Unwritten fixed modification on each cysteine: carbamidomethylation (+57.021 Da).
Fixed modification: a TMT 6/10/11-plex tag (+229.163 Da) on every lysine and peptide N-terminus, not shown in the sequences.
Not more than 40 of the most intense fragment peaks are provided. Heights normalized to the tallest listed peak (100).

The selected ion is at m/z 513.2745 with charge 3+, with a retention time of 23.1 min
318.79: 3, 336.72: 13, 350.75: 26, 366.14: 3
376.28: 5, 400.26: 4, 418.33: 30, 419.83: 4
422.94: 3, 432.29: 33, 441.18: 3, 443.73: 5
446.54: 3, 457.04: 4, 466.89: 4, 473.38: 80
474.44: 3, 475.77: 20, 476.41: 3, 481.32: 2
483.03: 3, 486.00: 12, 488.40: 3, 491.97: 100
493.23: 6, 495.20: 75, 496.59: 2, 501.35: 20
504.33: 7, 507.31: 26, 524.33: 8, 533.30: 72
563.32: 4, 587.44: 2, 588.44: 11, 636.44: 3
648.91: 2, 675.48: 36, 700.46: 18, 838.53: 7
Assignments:
| m/z | ion |
|---|---|
| 376.28 | y1 |
| 473.38 | y2 |
| 588.44 | y3 |
| 675.48 | y4 |
| 838.53 | y5 |
| 419.83 | y5++ |
| 488.40 | y6++ |
| 563.32 | b3 |
| 700.46 | b4 |
| 350.75 | b4++ |
| 432.29 | b5++ |
| 475.77 | b6++ |
| 533.30 | b7++ |
| 524.33 | b7-H2O++ |
| 507.31 | prec-H2O+++ |
| 474.44 | y2 isotope |
ID: VSM[+15.9949]HYSDPK [firm]
PTMs: oxidation on M3; Theoretical neutral mass: 1536.8012 Da; Precursor error: +0.3 ppm; Share of listed intensity explained: 54%; Cleavages seen: 6 of 8; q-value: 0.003; Species: Homo sapiens; Neutral mass: 1536.802 Da; Stretches of unproven order: V1-M3

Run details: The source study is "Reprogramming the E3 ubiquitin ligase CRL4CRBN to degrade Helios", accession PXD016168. Organism: Homo sapiens. Experimental condition: run type: fraction series; strain: Jurkat; material: cells; health: T-cell acute lymphoblastic leukemia cell line; time: 4 hours; tmt channels: vehicle (DMSO) x3, ALV1 1 µM, ALV2 1 µM; fraction: 13. Digested with trypsin. Setup: Orbitrap Fusion Lumos, CID. Low-resolution MS/MS; allow 0.5 m/z on fragment masses.